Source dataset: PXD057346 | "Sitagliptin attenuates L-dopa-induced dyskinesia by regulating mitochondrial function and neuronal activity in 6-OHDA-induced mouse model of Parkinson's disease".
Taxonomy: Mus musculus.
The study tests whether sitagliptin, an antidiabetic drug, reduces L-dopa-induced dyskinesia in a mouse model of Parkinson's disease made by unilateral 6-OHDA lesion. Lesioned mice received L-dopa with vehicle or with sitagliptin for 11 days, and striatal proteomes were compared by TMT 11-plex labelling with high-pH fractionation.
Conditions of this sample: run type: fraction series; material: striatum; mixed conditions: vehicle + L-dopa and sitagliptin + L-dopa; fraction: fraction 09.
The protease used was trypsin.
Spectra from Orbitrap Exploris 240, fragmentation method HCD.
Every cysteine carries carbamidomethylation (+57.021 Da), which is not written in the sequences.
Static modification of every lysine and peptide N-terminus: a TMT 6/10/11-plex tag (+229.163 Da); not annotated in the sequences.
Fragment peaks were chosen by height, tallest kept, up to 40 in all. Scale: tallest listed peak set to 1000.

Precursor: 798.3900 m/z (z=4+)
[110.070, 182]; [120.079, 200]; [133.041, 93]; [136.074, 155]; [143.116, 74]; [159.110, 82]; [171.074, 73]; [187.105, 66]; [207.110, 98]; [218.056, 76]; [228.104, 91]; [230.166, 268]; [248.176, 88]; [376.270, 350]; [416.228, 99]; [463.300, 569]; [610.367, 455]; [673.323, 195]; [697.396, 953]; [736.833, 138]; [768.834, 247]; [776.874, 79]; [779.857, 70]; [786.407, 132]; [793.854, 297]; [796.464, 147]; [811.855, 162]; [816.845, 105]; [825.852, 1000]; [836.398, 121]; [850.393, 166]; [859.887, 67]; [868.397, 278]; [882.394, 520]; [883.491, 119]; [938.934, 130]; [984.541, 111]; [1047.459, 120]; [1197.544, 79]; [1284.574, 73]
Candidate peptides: {"ADQELM[+15.9949]TYSHDNIICGITSVSFSK": "very strong, 99%"}
Chemical formula: C132[13C]8H222N32[15N]2O46S2; Monoisotopic mass: 3189.5728 Da; Intensity explained: 78%; Backbone bonds with an ion: 17 of 23; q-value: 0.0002; Measured neutral mass: 3189.531 Da
Assigned peaks: b12^2 825.85 | y4 697.40 | y2 463.30 | b13^2 882.39 | y3 610.37 | y1 376.27 | cleaved tag 230.17 | b11^2 768.83 | immonium F 120.08 | b4 673.32 | immonium H 110.07 | immonium Y 136.07 | y5 796.46 | b5 786.41 | b14^2 938.93 | b16^2 1047.46 | y6 883.49 | y7 984.54 | b12-H2O^2 816.85 | b2 416.23 | immonium C(cam) 133.04 | internal SV-CO 159.11 | b8 1197.54 | internal CG 218.06 | b9 1284.57 | internal SV 187.11